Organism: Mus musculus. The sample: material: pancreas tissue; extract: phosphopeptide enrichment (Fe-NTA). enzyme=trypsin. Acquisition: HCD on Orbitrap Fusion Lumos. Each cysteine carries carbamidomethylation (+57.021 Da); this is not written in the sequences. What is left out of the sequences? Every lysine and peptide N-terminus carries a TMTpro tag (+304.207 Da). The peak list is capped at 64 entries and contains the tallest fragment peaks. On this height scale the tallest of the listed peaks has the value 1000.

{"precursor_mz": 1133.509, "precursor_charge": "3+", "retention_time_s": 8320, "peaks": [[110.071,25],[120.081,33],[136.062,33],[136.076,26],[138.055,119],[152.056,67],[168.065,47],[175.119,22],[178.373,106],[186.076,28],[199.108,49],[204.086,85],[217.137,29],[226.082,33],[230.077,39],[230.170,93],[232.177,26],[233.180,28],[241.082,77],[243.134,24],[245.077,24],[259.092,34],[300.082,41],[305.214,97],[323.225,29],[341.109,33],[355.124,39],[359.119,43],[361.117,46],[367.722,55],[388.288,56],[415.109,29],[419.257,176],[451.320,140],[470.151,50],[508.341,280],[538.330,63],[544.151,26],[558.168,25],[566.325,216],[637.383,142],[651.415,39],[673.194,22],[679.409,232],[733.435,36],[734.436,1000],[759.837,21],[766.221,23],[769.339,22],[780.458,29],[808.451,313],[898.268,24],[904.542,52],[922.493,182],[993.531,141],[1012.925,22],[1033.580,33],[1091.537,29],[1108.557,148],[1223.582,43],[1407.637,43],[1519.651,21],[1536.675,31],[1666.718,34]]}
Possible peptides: {"NFLENADDS[Phospho]DEEENDMIEGIPEGK": "99%"}
Modified residues: phosphorylation on S9
Monoisotopic mass: 3397.5042 Da
Intensity explained: 74%
From protein: Striatin-3 (Strn3, Q9ERG2)
Position in protein: 249-272
Neutral mass: 3397.505 Da
Fragment annotation: y4+ at 734.436, b4+ at 808.451, y2+ at 508.341, b3+ at 679.409, b2+ at 566.325, b5+ at 922.493, b1+ at 419.257, b7+ at 1108.557, y3+ at 637.383, b6+ at 993.531, y1+ at 451.320, intact tag at 305.214, EE-H2O internal at 241.082, a2+ at 538.330, y4++ at 367.722, y6+ at 904.542, NDM internal at 361.117, END internal at 359.119, b10-H3PO4+ at 1407.637, b8+ at 1223.582, a3+ at 651.415, ND internal at 230.077, EE internal at 259.092, immonium F at 120.081, y7+ at 1033.580, END-H2O internal at 341.109, b11-H3PO4+ at 1536.675, a4+ at 780.458, b7-NH3+ at 1091.537, LE internal at 243.134, DE internal at 245.077